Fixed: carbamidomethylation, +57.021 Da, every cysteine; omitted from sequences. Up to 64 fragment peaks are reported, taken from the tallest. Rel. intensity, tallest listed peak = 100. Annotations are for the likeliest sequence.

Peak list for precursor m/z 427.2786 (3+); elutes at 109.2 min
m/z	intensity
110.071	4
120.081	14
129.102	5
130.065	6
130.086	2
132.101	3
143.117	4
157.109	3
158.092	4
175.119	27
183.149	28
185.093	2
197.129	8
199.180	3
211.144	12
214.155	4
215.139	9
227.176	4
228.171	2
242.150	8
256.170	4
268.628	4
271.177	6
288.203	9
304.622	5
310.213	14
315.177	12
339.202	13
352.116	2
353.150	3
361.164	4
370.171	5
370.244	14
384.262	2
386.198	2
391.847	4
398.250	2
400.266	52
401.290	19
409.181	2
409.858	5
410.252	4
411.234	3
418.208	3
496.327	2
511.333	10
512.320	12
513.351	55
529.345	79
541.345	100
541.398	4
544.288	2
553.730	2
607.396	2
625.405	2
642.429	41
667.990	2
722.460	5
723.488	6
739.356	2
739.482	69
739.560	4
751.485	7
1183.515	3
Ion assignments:
- 175.119: y1
- 288.203: y2
- 401.290: y3
- 529.345: y4
- 642.429: y5
- 739.482: y6
- 370.244: y6(2+)
- 315.177: b3
- 158.092: b3(2+)
- 541.345: b5
- 271.177: b5(2+)
- 751.485: b7
- 157.109: y1-18
- 384.262: y3-17
- 511.333: y4-18
- 512.320: y4-17
- 625.405: y5-17
- 722.460: y6-17
- 410.252: b4-18
- 411.234: b4-17
- 513.351: a5
- 723.488: a7
- 183.149: int. LP-28
- 199.180: int. LL-28
- 211.144: int. LP
- 214.155: int. LQ-28
- 227.176: int. LL
- 242.150: int. LQ
- 339.202: int. PLQ
Possible sequences: {"RASLLPLQLLR": "confident, 99%"}
Mods: none
Formula: C58H106N18O14
Matched intensity: 74%
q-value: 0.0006
Protein: Ankyrin repeat domain 33B (ANKRD33B, E1BQ20)
Organism: Bos taurus
Order not fixed by the main ion series: R1-S3

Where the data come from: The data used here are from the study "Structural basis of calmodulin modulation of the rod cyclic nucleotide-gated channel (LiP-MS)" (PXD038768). Sample source (organism): Bos taurus. Experimental condition: material: rod outer segment membranes. The sample was digested using trypsin. Instrument: Orbitrap Exploris 480, HCD.